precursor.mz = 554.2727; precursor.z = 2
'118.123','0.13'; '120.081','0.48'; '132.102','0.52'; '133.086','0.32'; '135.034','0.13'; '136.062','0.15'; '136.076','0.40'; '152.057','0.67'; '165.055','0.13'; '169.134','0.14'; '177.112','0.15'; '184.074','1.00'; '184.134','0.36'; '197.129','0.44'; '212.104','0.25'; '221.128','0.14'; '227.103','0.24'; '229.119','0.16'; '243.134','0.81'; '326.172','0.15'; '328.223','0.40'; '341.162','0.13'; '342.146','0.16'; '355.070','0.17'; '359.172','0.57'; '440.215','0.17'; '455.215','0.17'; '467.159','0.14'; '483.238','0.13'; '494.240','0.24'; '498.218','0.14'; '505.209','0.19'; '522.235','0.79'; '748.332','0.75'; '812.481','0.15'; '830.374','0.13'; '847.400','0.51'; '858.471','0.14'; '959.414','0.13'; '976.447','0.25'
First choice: NPFYPEVEL
Estimated probability: 0.99
Chemical formula: C53H74N10O16
Theoretical neutral mass: 1106.5284 Da
Mass error: +2.2 ppm
Explained intensity: 57%
Cleavages seen: 6 of 8
Measured neutral mass: 1106.531 Da
Stretches of unproven order: N1-P2, P5-E6
Fragment ions: y(2)-H2O = 243.134 | b(4) = 522.235 | b(6) = 748.332 | b(3) = 359.172 | y(1) = 132.102 | b(7) = 847.400 | immonium F = 120.081 | immonium Y = 136.076 | b(8) = 976.447 | b(2) = 212.104 | a(4) = 494.240 | internal-PE = 227.103 | b(4)-NH3 = 505.209 | internal-PEVE = 455.215 | b(3)-NH3 = 342.146 | internal-EV = 229.119 | internal-PEV = 326.172 | b(7)-NH3 = 830.374 | b(8)-NH3 = 959.414 | b(3)-H2O = 341.162

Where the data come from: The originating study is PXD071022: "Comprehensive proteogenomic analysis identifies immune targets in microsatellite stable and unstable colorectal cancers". The biological material was derived from Homo sapiens. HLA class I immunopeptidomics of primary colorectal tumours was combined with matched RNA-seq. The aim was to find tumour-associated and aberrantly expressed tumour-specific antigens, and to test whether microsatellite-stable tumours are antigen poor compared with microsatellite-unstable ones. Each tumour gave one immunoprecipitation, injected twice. Recorded for this sample: material: primary tumor tissue (rectum); clinical group: rectum adenocarcinoma; extract: HLA class I peptides (W6/32 immunoprecipitation). Enzyme field: none; sample not digested. Data acquired on Orbitrap Ascend.